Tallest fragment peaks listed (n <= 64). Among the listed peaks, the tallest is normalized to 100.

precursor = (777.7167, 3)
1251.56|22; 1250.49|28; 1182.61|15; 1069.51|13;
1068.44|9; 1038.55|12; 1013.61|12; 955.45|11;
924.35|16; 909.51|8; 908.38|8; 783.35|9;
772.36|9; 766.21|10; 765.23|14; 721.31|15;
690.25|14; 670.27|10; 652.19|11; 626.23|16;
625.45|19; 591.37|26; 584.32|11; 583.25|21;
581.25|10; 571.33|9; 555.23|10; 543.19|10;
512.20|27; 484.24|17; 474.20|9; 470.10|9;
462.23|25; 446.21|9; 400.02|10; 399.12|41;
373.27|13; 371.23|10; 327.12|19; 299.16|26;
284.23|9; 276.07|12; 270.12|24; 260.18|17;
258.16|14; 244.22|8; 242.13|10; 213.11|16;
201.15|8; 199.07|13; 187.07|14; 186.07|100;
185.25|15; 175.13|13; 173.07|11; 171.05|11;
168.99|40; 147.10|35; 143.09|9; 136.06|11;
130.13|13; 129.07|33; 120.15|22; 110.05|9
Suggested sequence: GQLPGDEIASLPDNFSVESVEK (90%)
PTMs: none
Theoretical neutral mass: 2330.1278 Da
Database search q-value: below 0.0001
Precursor neutral mass: 2330.128 Da
Order taken from the database: G1-Q2, P4-L11, P12-D13, F15-S16, S19-V20
Assigned peaks: immonium F 120.15; y1-18 129.07; y1 147.10; b2-17 168.99; b2 186.07; y2-18 258.16; y2 276.07; b3 299.16; y4 462.23; y5 591.37; y6 690.25; y8 924.35; y9 1038.55; y11 1250.49; y11 isotope 1251.56

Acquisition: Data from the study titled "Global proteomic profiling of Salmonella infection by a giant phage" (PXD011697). Sample from Salmonella phage SPN3US. Sample details: material: cells; medium: M9CA medium with glucose. Proteolysis: trypsin. Instrument of acquisition: Orbitrap Fusion Lumos. Low-resolution MS/MS; allow 0.5 m/z on fragment masses.